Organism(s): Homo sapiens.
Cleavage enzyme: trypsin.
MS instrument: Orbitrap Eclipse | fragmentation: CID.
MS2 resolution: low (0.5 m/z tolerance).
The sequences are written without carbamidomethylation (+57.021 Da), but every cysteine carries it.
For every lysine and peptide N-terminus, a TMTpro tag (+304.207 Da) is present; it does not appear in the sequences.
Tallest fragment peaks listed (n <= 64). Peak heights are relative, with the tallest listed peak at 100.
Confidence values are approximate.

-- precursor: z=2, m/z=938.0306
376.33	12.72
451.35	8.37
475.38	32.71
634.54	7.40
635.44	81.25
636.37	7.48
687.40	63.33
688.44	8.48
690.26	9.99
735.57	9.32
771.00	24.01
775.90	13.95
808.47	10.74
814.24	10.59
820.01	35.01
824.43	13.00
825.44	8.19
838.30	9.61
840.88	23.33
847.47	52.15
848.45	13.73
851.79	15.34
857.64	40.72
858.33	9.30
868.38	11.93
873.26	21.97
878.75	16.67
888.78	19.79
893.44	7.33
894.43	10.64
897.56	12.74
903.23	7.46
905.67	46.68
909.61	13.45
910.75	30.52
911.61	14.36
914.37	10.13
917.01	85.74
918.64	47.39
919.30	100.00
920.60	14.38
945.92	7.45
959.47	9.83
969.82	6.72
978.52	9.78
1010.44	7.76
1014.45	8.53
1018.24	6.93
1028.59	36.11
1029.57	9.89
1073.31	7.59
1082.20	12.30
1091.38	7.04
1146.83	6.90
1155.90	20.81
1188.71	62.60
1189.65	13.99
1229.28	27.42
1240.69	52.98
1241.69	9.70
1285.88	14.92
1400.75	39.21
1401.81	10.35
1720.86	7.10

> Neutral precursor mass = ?
In daltons, 1874.047, from (m/z − 1.00728) × 2.

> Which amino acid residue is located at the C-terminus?
K, lysine.

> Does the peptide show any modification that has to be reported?
Nope.

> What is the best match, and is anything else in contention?
  AVPDPLMPDPSK: secure

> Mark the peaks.
376.33 is b1, 451.35 is y1, 475.38 is b2, 635.44 is y3, 636.37 is y3 iso1, 687.40 is b4, 688.44 is b4 iso1, 847.47 is y5, 848.45 is y5 iso1, 897.56 is b6, 978.52 is y6, 1010.44 is b7-H2O, 1028.59 is b7, 1029.57 is b7 iso1, 1188.71 is y8, 1189.65 is y8 iso1, 1240.69 is b9, 1241.69 is b9 iso1, 1400.75 is y10, 1401.81 is y10 iso1

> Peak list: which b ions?
b1, b2, b4, b6, b7 and b9.

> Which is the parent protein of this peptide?
Interferon-inducible double-stranded RNA-dependent protein kinase activator A (PRKRA, O75569), residues 108 to 119.

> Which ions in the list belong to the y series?
y1, y3, y5, y6, y8 and y10.